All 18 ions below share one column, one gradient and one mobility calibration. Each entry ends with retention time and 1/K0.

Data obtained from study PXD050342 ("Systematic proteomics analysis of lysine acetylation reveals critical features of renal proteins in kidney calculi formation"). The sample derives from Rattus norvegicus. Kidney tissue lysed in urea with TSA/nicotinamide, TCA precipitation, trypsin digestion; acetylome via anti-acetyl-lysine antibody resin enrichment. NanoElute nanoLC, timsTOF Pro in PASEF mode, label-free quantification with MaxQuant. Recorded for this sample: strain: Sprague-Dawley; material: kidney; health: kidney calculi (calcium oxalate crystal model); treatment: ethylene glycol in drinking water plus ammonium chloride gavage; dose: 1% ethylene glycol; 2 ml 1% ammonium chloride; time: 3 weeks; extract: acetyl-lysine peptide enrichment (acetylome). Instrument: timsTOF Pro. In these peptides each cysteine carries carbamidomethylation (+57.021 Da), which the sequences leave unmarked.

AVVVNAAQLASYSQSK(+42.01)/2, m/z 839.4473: 41.1 min, 1/K0 1.098
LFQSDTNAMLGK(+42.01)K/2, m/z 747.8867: 31.8 min, 1/K0 1.038
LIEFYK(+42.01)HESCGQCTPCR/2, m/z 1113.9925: 26.4 min, 1/K0 1.244
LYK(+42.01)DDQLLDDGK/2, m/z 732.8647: 29.9 min, 1/K0 1.036
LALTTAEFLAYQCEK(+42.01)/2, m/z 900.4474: 52.3 min, 1/K0 1.148
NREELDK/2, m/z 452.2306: 5.7 min, 1/K0 0.799
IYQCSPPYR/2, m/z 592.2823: 14.8 min, 1/K0 0.890
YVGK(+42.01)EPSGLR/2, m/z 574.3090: 17.5 min, 1/K0 0.914
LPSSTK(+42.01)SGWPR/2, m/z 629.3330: 24.0 min, 1/K0 0.948
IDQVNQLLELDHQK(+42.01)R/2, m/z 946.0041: 37.4 min, 1/K0 1.204
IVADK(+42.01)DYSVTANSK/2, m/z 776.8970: 20.3 min, 1/K0 1.040
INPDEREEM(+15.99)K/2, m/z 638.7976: 7.2 min, 1/K0 0.952
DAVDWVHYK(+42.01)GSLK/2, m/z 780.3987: 37.7 min, 1/K0 1.074
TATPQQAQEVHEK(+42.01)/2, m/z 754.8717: 10.6 min, 1/K0 1.013
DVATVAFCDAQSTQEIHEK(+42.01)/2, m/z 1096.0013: 37.5 min, 1/K0 1.239
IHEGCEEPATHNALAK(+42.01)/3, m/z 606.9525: 14.1 min, 1/K0 0.832
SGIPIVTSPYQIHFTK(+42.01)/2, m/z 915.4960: 51.0 min, 1/K0 1.161
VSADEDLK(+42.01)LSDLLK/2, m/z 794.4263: 50.0 min, 1/K0 1.066